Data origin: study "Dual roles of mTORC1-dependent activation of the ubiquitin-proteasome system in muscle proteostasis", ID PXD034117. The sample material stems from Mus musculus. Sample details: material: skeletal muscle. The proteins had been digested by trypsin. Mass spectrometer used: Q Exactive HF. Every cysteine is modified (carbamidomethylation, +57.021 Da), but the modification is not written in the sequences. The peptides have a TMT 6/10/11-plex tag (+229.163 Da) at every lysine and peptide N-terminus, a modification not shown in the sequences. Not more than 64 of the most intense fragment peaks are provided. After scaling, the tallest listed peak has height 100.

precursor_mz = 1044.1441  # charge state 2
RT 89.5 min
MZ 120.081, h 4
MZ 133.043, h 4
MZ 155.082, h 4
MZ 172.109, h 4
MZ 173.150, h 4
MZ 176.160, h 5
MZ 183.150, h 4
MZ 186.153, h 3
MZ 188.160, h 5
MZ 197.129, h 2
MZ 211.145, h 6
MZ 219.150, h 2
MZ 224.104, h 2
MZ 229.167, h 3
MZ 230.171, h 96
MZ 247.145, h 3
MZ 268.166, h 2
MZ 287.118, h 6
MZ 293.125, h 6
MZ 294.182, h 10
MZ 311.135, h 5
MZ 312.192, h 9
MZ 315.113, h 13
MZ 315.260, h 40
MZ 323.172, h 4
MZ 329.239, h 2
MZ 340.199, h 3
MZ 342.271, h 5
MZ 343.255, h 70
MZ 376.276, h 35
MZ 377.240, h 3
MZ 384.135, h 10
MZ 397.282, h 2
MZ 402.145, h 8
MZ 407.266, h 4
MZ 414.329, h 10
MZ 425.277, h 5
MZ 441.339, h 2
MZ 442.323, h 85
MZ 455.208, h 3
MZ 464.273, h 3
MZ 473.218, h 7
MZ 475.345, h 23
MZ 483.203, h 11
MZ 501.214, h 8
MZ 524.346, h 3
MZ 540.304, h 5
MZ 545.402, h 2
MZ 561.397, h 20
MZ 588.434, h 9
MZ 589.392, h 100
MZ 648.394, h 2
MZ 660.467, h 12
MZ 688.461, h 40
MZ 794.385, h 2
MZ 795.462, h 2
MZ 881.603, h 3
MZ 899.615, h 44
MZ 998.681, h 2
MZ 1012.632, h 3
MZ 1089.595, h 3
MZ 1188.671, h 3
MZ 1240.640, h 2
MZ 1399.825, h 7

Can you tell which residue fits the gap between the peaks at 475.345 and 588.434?
A difference of 113.089 is observed; it matches leucine or isoleucine (L/I), residue mass 113.084.

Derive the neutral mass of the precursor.
Neutral mass = 2 × (m/z − 1.00728) = 2086.274 Da.

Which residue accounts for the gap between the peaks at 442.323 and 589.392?
Delta = 147.069; match: phenylalanine (F) (residue mass 147.068).

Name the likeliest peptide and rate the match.
IVFVPGCSVPLTIVK - 0.99

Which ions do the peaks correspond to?
y1 = 376.28; y2 = 475.35; y3 = 588.43; y6 = 899.62; y7 = 998.68; y11 = 1399.83; b1 = 343.26; b2 = 442.32; b3 = 589.39; b4 = 688.46; b8 = 1089.60; b9 = 1188.67; y6-18 = 881.60; a1 = 315.26; a2 = 414.33; a3 = 561.40; a4 = 660.47; int(PG) = 155.08; int(PL-28) = 183.15; int(VP) = 197.13; int(PL) = 211.15; int(VF-28) = 219.15; int(VF) = 247.15; int(PLT-18) = 294.18; int(PLT) = 312.19; int(PGC) = 315.11; int(PGCS) = 402.15; int(PLTI) = 425.28; int(PGCSV) = 501.21; int(PLTIV) = 524.35; imm. F = 120.08; imm. C(cam) = 133.04; whole tag = 230.17

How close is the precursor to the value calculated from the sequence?
That is an error of +5.1 ppm, since the calculated m/z is 1044.1388.

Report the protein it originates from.
Arginine--tRNA ligase, cytoplasmic (Rars1, Q9D0I9), residues 363 to 377.